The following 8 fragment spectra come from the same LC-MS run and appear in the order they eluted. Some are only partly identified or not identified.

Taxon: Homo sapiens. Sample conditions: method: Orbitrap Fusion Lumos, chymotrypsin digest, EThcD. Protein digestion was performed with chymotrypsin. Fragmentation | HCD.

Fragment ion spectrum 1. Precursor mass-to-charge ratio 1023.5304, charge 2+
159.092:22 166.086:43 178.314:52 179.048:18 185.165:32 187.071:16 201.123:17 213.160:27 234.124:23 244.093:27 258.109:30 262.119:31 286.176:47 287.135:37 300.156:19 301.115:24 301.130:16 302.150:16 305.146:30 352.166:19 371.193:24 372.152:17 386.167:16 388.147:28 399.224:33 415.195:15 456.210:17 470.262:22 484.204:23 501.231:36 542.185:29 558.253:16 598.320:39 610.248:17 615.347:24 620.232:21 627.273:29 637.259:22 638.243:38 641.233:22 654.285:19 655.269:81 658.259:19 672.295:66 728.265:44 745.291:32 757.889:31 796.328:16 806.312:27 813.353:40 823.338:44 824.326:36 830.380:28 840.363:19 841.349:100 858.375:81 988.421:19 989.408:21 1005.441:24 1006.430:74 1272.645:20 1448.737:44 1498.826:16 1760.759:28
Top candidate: none found

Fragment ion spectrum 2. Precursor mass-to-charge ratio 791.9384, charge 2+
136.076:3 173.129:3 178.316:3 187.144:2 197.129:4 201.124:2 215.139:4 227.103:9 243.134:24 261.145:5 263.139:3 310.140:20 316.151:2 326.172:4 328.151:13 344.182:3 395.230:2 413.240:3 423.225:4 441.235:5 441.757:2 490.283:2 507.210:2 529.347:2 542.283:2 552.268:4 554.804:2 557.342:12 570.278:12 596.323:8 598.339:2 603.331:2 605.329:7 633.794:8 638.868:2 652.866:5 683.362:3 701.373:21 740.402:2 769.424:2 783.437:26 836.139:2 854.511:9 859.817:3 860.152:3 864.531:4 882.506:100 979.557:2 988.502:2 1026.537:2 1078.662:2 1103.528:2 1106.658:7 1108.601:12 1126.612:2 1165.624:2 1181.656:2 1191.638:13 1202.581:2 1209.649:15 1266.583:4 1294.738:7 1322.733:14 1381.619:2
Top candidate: no reliable match

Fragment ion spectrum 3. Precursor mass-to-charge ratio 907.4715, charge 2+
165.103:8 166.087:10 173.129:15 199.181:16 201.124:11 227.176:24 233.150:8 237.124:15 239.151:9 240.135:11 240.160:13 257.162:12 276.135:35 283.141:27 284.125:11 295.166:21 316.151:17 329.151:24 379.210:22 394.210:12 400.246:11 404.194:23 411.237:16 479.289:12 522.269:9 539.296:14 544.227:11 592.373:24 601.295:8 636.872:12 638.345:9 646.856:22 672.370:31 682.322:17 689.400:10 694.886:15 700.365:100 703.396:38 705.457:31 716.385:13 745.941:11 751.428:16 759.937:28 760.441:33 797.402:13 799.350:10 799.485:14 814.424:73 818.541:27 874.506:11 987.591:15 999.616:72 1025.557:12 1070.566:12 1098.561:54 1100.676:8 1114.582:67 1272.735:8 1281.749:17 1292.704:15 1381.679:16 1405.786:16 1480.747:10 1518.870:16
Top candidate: none found

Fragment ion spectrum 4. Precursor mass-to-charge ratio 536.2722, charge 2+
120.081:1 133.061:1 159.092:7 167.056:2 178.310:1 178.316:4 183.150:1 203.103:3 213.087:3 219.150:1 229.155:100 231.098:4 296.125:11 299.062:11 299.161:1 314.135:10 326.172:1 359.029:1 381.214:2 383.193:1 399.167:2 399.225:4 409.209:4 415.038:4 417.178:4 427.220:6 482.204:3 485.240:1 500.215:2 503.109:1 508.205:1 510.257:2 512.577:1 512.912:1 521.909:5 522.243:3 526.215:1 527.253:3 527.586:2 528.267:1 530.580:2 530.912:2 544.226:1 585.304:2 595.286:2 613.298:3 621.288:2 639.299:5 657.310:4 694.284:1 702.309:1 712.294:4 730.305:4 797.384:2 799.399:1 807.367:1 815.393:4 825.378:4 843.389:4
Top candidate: TEWPDTIPL, 75%
Fragment ions:
120.081 1 n/a
133.061 1 n/a
159.092 7 immonium W
167.056 2 n/a
178.310 1 n/a
178.316 4 n/a
183.150 1 n/a
203.103 3 a(2)
213.087 3 b(2)-H2O
219.150 1 n/a
229.155 100 y(2)
231.098 4 b(2)
296.125 11 internal PDT-H2O
299.062 11 n/a
299.161 1 n/a
314.135 10 internal PDT
326.172 1 n/a
359.029 1 n/a
381.214 2 n/a
383.193 1 n/a
399.167 2 b(3)-H2O
399.225 4 n/a
409.209 4 n/a
415.038 4 n/a
417.178 4 b(3)
427.220 6 internal PDTI
482.204 3 n/a
485.240 1 n/a
500.215 2 internal WPDT
503.109 1 n/a
508.205 1 n/a
510.257 2 n/a
512.577 1 n/a
512.912 1 n/a
521.909 5 n/a
522.243 3 n/a
526.215 1 n/a
527.253 3 n/a
527.586 2 n/a
528.267 1 n/a
530.580 2 n/a
530.912 2 n/a
544.226 1 n/a
585.304 2 n/a
595.286 2 n/a
613.298 3 n/a
621.288 2 n/a
639.299 5 n/a
657.310 4 n/a
694.284 1 n/a
702.309 1 a(6)
712.294 4 b(6)-H2O
730.305 4 b(6)
797.384 2 n/a
799.399 1 n/a
807.367 1 n/a
815.393 4 a(7)
825.378 4 b(7)-H2O
843.389 4 b(7)

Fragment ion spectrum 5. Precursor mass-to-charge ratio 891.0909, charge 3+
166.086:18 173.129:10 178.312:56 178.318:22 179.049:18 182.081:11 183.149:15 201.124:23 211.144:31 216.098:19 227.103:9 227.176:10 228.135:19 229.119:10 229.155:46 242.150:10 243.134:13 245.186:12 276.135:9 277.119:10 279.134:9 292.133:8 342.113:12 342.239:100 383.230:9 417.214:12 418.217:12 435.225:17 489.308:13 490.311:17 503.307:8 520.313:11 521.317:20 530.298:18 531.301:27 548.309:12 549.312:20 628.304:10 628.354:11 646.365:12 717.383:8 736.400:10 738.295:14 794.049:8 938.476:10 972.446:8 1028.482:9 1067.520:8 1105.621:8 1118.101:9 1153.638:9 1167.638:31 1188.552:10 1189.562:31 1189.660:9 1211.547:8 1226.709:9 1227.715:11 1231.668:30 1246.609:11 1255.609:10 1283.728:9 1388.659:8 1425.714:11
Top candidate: unknown

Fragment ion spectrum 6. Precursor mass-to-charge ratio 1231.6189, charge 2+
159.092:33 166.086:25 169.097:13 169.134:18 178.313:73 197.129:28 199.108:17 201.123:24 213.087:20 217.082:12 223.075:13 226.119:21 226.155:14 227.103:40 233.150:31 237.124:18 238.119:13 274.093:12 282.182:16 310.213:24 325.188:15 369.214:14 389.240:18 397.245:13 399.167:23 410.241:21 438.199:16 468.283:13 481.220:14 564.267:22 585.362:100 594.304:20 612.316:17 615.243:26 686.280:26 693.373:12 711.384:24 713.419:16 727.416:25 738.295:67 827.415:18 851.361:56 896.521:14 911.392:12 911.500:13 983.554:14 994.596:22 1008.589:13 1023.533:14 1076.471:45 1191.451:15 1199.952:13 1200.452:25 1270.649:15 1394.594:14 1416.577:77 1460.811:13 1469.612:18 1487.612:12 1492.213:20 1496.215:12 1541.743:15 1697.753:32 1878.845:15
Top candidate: unassigned

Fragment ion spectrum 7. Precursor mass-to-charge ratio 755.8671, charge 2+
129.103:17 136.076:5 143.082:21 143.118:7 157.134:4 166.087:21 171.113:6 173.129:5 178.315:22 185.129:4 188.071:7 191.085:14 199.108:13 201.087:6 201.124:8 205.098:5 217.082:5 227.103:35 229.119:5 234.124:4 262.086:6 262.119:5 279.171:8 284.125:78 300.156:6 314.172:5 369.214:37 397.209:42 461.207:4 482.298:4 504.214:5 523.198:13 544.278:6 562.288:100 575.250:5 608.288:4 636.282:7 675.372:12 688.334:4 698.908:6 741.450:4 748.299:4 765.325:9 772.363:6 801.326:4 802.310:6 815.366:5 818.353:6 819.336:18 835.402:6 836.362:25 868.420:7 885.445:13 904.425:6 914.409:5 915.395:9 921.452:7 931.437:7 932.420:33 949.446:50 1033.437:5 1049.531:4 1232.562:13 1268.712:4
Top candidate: NFNM[Oxidation]LEALPEGLF, 99%
Mods: oxidation on M4
Monoisotopic mass: 1509.7174 Da
Share of listed intensity explained: 72%
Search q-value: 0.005
Fragment ions:
129.103 17 n/a
136.076 5 n/a
143.082 21 n/a
143.118 7 internal GL-CO
157.134 4 internal AL-CO
166.087 21 y(1)
171.113 6 internal GL
173.129 5 n/a
178.315 22 n/a
185.129 4 internal AL
188.071 7 n/a
191.085 14 n/a
199.108 13 internal PE-CO
201.087 6 internal EA
201.124 8 n/a
205.098 5 n/a
217.082 5 n/a
227.103 35 internal PE
229.119 5 n/a
234.124 4 a(2)
262.086 6 internal NM[Oxidation]
262.119 5 b(2)
279.171 8 y(2)
284.125 78 internal PEG
300.156 6 internal EGL
314.172 5 internal LEA
369.214 37 n/a
397.209 42 internal LPEG
461.207 4 internal M[Oxidation]LEA
482.298 4 n/a
504.214 5 internal NM[Oxidation]LE
523.198 13 b(4)
544.278 6 y(5)-H2O
562.288 100 y(5)
575.250 5 n/a
608.288 4 a(5)
636.282 7 b(5)
675.372 12 y(6)
688.334 4 n/a
698.908 6 n/a
741.450 4 n/a
748.299 4 b(6)-NH3
765.325 9 b(6)
772.363 6 b(7)-CH4SO
801.326 4 n/a
802.310 6 n/a
815.366 5 n/a
818.353 6 b(7)-H2O
819.336 18 b(7)-NH3
835.402 6 n/a
836.362 25 b(7)
868.420 7 n/a
885.445 13 b(8)-CH4SO
904.425 6 n/a
914.409 5 n/a
915.395 9 n/a
921.452 7 a(8)
931.437 7 b(8)-H2O
932.420 33 b(8)-NH3
949.446 50 b(8)
1033.437 5 n/a
1049.531 4 n/a
1232.562 13 b(11)
1268.712 4 n/a

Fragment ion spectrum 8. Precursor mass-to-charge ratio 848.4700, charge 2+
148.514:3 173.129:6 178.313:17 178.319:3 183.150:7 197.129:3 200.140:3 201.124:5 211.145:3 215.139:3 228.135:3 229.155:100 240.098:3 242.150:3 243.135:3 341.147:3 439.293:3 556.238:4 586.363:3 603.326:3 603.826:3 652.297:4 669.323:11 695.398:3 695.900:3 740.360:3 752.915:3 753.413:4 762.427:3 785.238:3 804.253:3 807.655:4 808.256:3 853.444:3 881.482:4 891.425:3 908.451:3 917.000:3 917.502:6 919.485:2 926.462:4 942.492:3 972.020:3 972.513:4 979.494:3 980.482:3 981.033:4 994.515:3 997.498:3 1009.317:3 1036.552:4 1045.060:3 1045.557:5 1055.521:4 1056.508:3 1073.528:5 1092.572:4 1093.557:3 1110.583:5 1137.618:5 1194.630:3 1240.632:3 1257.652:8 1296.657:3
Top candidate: AIPENTNIGSLFPIPL, 90%
Mods: none
Monoisotopic mass: 1694.9243 Da
Share of listed intensity explained: 52%
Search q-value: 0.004
Fragment ions:
148.514 3 n/a
173.129 6 internal SL-CO
178.313 17 n/a
178.319 3 n/a
183.150 7 n/a
197.129 3 n/a
200.140 3 internal NI-CO
201.124 5 internal SL
211.145 3 y(2)-H2O
215.139 3 n/a
228.135 3 internal NI
229.155 100 y(2)
240.098 3 n/a
242.150 3 n/a
243.135 3 n/a
341.147 3 internal PEN
439.293 3 y(4)
556.238 4 internal PENTN
586.363 3 y(5)
603.326 3 n/a
603.826 3 n/a
652.297 4 n/a
669.323 11 internal PENTNI
695.398 3 n/a
695.900 3 n/a
740.360 3 b(7)
752.915 3 n/a
753.413 4 n/a
762.427 3 n/a
785.238 3 n/a
804.253 3 n/a
807.655 4 n/a
808.256 3 n/a
853.444 3 b(8)
881.482 4 n/a
891.425 3 n/a
908.451 3 n/a
917.000 3 n/a
917.502 6 n/a
919.485 2 n/a
926.462 4 n/a
942.492 3 n/a
972.020 3 n/a
972.513 4 n/a
979.494 3 b(10)-H2O
980.482 3 n/a
981.033 4 n/a
994.515 3 n/a
997.498 3 b(10)
1009.317 3 n/a
1036.552 4 n/a
1045.060 3 n/a
1045.557 5 n/a
1055.521 4 n/a
1056.508 3 n/a
1073.528 5 n/a
1092.572 4 b(11)-H2O
1093.557 3 b(11)-NH3
1110.583 5 b(11)
1137.618 5 n/a
1194.630 3 n/a
1240.632 3 b(12)-NH3
1257.652 8 b(12)
1296.657 3 n/a